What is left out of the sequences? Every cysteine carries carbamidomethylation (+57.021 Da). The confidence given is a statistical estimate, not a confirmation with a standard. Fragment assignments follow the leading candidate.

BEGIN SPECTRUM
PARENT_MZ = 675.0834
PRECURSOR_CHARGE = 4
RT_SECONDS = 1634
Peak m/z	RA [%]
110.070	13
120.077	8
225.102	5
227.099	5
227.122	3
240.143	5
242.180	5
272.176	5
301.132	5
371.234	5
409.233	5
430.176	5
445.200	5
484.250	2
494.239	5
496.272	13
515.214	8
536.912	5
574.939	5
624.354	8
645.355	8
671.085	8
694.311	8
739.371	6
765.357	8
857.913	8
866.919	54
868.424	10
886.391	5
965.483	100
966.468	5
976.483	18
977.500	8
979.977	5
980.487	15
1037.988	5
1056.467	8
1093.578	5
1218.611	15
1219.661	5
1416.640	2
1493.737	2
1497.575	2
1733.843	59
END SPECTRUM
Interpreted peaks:
110.07: Imm-H
120.08: b2-NH3++
272.18: y2
409.23: y3
496.27: y4
536.91: y13+++
624.35: y5
694.31: PEDKSH internal
739.37: y6
857.91: b14-H2O++
866.92: b14++
868.42: y7
965.48: y8
976.48: b8
979.98: b16++
1218.61: b10
Proposed peptide: VREFLMAEIEHYVDPEDKSHPR, probability 0.90
Molecular formula: C119H181N33O37S
Calculated mass: 2696.3017 Da
Precursor error: +1.0 ppm
Intensity explained: 57%
Bond coverage: 10 of 21
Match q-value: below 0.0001
Residues whose order the peaks leave open: V1-E8, H11-D14, P21-R22

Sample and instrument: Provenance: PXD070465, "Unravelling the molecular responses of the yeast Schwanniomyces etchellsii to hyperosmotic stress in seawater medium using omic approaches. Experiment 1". Recorded for this sample: organism: Schwanniomyces etchellsii; strain: CECT 11406; material: yeast cells. Digest: trypsin. The measurements were made on TripleTOF 6600+.